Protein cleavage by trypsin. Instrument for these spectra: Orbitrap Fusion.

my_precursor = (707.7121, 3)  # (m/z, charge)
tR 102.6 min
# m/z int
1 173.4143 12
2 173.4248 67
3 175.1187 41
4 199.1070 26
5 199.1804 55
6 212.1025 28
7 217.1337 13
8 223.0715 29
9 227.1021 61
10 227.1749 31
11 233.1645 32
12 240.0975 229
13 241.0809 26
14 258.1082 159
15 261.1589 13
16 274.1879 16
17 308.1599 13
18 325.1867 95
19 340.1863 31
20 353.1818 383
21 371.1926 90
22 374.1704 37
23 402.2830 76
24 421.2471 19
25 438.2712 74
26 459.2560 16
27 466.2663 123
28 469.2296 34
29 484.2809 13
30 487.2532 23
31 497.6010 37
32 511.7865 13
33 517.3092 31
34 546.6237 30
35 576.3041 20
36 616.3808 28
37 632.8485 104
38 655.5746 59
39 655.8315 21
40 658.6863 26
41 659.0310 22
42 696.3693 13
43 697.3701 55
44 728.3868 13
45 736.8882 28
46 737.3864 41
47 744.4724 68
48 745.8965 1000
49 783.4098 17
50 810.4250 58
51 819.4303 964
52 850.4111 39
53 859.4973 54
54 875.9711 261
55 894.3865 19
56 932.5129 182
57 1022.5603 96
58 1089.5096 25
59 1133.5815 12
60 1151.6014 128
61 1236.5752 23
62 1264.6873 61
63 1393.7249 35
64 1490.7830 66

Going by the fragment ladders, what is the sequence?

The uncharged mass of the precursor at m/z 707.7121 (3+) is 2120.114 Da.

y ladder, read from the C-terminal end, beginning with water plus a proton (19.018):
y1 175.1187: +156.1009 = R
y2 274.1879: +99.0692 = V
y3 402.2830: +128.0951 = K
y4 517.3092: +115.0262 = D
y5 616.3808: +99.0716 = V
y6 744.4724: +128.0916 = K
y7 859.4973: +115.0249 = D
y8 1022.5603: +163.0630 = Y
y9 1151.6014: +129.0411 = E
y10 1264.6873: +113.0859 = L/I
y11 1393.7249: +129.0376 = E
y12 1490.7830: +97.0581 = P
Taking the last y ion from MH+ leaves 630.34 = a gap (residues unknown)

Reading the b ions from the N-terminus, with a proton (1.007) as the start:
b2 258.1082: +257.1009 = possibly A + W, or E + Q (order not shown)
b3 371.1926: +113.0844 = L/I
b4 484.2809: +113.0883 = L/I

Across the two ladders, b 484.2809 to the complement of y 1490.7830: 147.07 = F

What the steps support is {257.1009}LLFPELEYDKVDKVR; they leave the rest open. L stands for leucine or isoleucine, which have the same mass.

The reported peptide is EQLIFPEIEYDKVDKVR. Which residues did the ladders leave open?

- EQ: calculated 257.101, observed 257.1009
Whole peptide: calculated 2120.115 Da, measured 2120.114.

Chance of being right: 99%
Labelled peaks:
175.12  y1
199.11  internal PE-CO
199.18  internal LI-CO
227.10  internal PE
227.17  internal LI
233.16  internal IF-CO
240.10  b2-H2O
241.08  b2-NH3
258.11  b2
261.16  internal IF
274.19  y2
340.19  internal PEI
353.18  b3-H2O
371.19  b3
374.17  internal FPE
402.28  y3
421.25  y7-H2O 2+
466.27  b4-H2O
469.23  internal PEIE
484.28  b4
487.25  internal IFPE
511.79  y8 2+
517.31  y4
576.30  y9 2+
616.38  y5
632.85  y10 2+
697.37  y11 2+
736.89  y12-H2O 2+
737.39  y12-NH3 2+
744.47  y6
745.90  y12 2+
810.43  y13-H2O 2+
819.43  y13 2+
859.50  y7
875.97  y14 2+
932.51  y15 2+
1022.56  y8
1151.60  y9
1264.69  y10
1393.72  y11
1490.78  y12